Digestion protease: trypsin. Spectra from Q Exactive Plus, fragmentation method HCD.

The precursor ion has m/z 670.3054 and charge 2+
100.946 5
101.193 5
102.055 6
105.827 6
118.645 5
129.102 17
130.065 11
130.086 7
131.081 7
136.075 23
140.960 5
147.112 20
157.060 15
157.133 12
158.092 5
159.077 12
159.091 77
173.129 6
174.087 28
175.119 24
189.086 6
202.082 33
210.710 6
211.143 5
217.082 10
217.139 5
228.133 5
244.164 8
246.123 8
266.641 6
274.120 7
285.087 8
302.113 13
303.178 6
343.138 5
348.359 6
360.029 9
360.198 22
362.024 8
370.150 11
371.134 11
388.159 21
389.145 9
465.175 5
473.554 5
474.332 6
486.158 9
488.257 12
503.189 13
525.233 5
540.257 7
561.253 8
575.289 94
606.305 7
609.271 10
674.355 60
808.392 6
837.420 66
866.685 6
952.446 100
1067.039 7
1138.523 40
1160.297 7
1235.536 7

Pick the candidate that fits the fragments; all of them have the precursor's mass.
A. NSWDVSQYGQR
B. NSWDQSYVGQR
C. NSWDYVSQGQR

The answer is C. b and y ions that find a matching peak: 9 for A, 9 for B and 12 for C.

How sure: 0.99
Identified fragments:
175.119 y(1)
303.178 y(2)
360.198 y(3)
488.257 y(4)
575.289 y(5)
674.355 y(6)
837.420 y(7)
952.446 y(8)
1138.523 y(9)
202.082 b(2)
388.159 b(3)
503.189 b(4)
158.092 y(1)-NH3
561.253 y(9)-NH3^2
370.150 b(3)-H2O
371.134 b(3)-NH3
486.158 b(4)-NH3
174.087 a(2)
246.123 internal-SW-CO
274.120 internal-SW
302.113 internal-WD
389.145 internal-SWD
465.175 internal-WDY
136.075 Y immonium
159.091 W immonium